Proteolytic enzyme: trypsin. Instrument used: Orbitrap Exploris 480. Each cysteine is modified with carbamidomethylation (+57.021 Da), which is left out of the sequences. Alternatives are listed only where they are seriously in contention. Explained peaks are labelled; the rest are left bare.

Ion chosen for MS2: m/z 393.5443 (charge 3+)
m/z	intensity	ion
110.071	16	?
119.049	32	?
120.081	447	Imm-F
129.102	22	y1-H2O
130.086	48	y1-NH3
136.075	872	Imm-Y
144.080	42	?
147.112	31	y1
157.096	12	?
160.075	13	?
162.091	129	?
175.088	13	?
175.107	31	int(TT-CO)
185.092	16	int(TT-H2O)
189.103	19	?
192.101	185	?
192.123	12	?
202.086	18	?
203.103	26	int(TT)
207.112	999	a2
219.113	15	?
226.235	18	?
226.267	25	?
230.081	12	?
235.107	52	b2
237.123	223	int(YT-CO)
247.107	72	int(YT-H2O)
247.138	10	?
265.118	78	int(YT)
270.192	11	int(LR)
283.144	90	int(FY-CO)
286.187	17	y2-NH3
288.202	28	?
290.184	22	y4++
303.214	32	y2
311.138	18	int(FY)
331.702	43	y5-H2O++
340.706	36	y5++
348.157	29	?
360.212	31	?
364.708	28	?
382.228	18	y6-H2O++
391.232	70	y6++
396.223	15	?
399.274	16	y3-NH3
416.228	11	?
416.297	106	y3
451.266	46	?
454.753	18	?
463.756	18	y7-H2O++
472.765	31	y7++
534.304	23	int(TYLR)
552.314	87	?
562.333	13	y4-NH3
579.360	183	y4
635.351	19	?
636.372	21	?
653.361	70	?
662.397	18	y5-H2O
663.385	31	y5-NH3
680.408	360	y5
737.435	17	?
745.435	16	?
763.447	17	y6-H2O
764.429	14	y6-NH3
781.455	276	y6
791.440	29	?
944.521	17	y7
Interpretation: SFYTTYLRK
Estimated confidence: near certain
Competing matches: nothing close
Chemical formula: C56H83N13O15
Theoretical neutral mass: 1177.6132 Da
Precursor mass error: -1.8 ppm
Neutral mass: 1177.611 Da
Order not shown by the fragments: S1-F2